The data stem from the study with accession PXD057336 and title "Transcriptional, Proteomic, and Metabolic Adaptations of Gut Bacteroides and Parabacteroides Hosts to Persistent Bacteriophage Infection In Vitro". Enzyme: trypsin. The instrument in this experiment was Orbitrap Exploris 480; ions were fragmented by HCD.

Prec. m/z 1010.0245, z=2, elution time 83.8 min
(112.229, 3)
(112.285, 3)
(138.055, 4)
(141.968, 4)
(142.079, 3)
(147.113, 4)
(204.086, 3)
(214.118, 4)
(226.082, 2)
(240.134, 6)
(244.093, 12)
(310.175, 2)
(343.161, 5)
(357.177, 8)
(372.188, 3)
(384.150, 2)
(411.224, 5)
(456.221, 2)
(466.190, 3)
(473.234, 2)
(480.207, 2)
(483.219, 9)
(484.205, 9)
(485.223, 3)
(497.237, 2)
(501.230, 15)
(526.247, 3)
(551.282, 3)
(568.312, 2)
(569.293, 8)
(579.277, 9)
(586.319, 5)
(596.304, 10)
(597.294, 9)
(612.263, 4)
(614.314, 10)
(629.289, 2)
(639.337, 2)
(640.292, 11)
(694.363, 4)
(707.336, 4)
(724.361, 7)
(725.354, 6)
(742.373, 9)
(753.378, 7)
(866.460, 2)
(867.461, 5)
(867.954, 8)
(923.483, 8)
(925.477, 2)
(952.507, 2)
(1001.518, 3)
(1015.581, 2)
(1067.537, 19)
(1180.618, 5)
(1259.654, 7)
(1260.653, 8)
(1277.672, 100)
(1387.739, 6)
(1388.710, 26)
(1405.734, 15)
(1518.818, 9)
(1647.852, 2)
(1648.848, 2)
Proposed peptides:
- GTVNEIQPLGSGLINDTYK, 0.99
Formula: C88H143N23O31; Calculated mass: 2018.0320 Da; Matched intensity: 80%; Cleavages seen: 14 of 18
Ions assigned: 147.113 -> y1 | 310.175 -> y2 | 411.224 -> y3 | 526.247 -> y4 | 640.292 -> y5 | 753.378 -> y6 | 866.460 -> y7 | 923.483 -> y8 | 1067.537 -> y10 | 1180.618 -> y11 | 1277.672 -> y12 | 639.337 -> y12^2+ | 1405.734 -> y13 | 1518.818 -> y14 | 1647.852 -> y15 | 372.188 -> b4 | 501.230 -> b5 | 614.314 -> b6 | 742.373 -> b7 | 952.507 -> b9 | 1259.654 -> y12-H2O | 1260.653 -> y12-NH3 | 1388.710 -> y13-NH3 | 694.363 -> y13-H2O^2+ | 240.134 -> b3-H2O | 483.219 -> b5-H2O | 484.205 -> b5-NH3 | 596.304 -> b6-H2O | 597.294 -> b6-NH3 | 724.361 -> b7-H2O | 473.234 -> a5 | 586.319 -> a6 | 1001.518 -> p-NH3^2+ | 214.118 -> internal VN | 226.082 -> internal NE-H2O | 244.093 -> internal NE | 343.161 -> internal VNE | 357.177 -> internal NEI | 1648.848 -> y15 M+1